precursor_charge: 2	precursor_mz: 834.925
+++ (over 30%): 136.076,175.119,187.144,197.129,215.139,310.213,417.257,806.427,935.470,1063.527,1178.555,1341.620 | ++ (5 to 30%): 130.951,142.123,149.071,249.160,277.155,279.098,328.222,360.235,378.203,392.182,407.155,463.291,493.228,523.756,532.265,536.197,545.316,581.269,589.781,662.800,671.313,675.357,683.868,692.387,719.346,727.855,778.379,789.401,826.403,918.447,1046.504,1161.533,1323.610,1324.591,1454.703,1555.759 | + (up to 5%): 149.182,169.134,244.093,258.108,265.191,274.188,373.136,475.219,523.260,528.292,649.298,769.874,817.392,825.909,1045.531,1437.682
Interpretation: ITIYDQENFQGK[Carbamidomethyl]R, probability 90%
Modified residues: carbamidomethylation on K12
Molecular formula: C73H113N21O24
Theoretical neutral mass: 1667.8267 Da
Intensity explained: 94%
Bonds covered: 12 of 12
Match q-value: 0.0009
Observed mass: 1667.835 Da
Order not fixed by the main ion series: none
Peak annotations:
136.076 → imm. Y
175.119 → y1
187.144 → a2
197.129 → b2-H2O
215.139 → b2
244.093 → int(DQ)
249.160 → int(IY-CO)
258.108 → int(QE)
277.155 → int(IY)
279.098 → int(YD)
310.213 → b3-H2O
328.222 → b3
360.235 → y2
373.136 → int(DQE)
378.203 → int(TIY)
392.182 → int(IYD)
407.155 → int(YDQ)
417.257 → y3
493.228 → int(TIYD)
523.260 → y8-H2O++
523.756 → y8-NH3++
528.292 → y4-NH3
532.265 → y8++
536.197 → int(YDQE)
545.316 → y4
581.269 → y9-NH3++
589.781 → y9++
662.800 → y10-NH3++
671.313 → y10++
675.357 → y5-NH3
692.387 → y5
719.346 → y11-NH3++
727.855 → y11++
778.379 → y12++
789.401 → y6-NH3
806.427 → y6
825.909 → precursor-H2O++
826.403 → precursor-NH3++
918.447 → y7-NH3
935.470 → y7
1046.504 → y8-NH3
1063.527 → y8
1161.533 → y9-NH3
1178.555 → y9
1323.610 → y10-H2O
1324.591 → y10-NH3
1341.620 → y10
1437.682 → y11-NH3
1454.703 → y11
1555.759 → y12

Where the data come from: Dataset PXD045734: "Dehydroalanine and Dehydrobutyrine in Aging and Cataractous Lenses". Source organism: Homo sapiens. Lens regions homogenized and split into water-soluble, urea-soluble and urea-insoluble fractions; reduced, alkylated, trypsin-digested, STAGE-tip cleaned; nanoLC C18 90-min gradient, Q Exactive Plus, data-dependent HCD MS/MS. Experimental condition: material: lens fiber cells; extract: urea-insoluble fraction; lens region: inner nucleus. Digested with trypsin. Frag. method: HCD.